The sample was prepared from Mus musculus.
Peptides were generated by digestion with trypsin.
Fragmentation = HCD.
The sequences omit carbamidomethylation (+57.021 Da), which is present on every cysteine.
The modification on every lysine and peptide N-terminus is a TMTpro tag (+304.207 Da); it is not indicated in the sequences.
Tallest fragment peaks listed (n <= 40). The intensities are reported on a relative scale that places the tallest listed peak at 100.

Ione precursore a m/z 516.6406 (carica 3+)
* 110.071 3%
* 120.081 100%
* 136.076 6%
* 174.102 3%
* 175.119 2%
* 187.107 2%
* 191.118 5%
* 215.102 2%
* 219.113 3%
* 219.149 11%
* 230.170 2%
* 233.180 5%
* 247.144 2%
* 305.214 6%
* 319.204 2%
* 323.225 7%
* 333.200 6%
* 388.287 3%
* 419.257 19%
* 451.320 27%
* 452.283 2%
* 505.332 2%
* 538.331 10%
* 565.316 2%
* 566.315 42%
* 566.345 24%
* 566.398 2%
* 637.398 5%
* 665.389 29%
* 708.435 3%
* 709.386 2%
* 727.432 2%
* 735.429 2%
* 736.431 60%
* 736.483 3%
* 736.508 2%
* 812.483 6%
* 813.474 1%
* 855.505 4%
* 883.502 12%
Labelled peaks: 451.32 -> y(1) | 566.35 -> y(2) | 812.48 -> y(4) | 419.26 -> b(1) | 665.39 -> b(3) | 736.43 -> b(4) | 883.50 -> b(5) | 538.33 -> a(2) | 637.40 -> a(3) | 708.44 -> a(4) | 855.51 -> a(5) | 187.11 -> internal VD-CO | 191.12 -> internal AF-CO | 215.10 -> internal VD | 219.11 -> internal AF | 219.15 -> internal FV-CO | 247.14 -> internal FV | 120.08 -> immonium F | 305.21 -> tag ion
Top candidate: NFVAFVDK, probability 0.99
Calculated monoisotopic mass: 1546.9005 Da
Mass error: -0.3 ppm
Intensity explained: 76%
Backbone bonds with an ion: 6 of 7
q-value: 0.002
Protein match: Albumin (ALB, P02769)
Position in protein: 573-580
Observed mass: 1546.900 Da
Order not shown by the fragments: F2-V3